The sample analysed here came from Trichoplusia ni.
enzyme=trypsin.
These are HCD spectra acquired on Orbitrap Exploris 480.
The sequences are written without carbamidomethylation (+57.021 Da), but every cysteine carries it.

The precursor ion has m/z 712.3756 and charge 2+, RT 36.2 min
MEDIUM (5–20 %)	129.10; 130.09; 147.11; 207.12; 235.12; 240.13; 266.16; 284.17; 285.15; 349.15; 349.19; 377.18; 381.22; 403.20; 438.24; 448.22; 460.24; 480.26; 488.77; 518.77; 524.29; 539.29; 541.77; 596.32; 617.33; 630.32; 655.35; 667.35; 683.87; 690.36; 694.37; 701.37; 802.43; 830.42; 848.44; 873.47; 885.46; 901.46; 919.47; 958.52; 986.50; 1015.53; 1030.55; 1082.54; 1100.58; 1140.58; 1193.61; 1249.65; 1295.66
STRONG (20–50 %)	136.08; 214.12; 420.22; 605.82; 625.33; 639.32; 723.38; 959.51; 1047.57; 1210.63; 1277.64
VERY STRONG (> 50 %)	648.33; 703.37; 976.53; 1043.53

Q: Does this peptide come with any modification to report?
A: No, none.

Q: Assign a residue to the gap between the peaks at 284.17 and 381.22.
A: With a residue mass of 97.05, proline (P) matches the gap of 97.05.

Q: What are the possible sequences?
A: GGVYAPRPSTGPHK
Conf.: almost certain, 99%

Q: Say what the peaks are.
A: b11 1043.53 | y9 976.53 | precursor-18^2 703.37 | immonium Y 136.08 | b3 214.12 | y10 1047.57 | y11^2 605.82 | b13^2 639.32 | y11 1210.63 | y9-17 959.51 | b13 1277.64 | a5 420.22 | y7 723.38 | y1 147.11 | y9^2 488.77 | b13-18^2 630.32 | y10^2 524.29 | int(PH) 235.12 | b5 448.22 | b4 377.18 | b12 1140.58 | a4 349.19 | y3 381.22 | b10 986.50 | y2 284.17 | b7 701.37 | y9-18 958.52 | y1-17 130.09 | y4 438.24 | a11 1015.53 | y1-18 129.10 | y9-17^2 480.26 | int(PRPSTG) 596.32 | y2-18 266.16 | y12^2 655.35 | y5 539.29 | y13^2 683.87 | y11-17 1193.61 | y10-17 1030.55 | int(PH-28) 207.12 | b9 885.46

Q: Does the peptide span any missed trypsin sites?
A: The peptide contains none.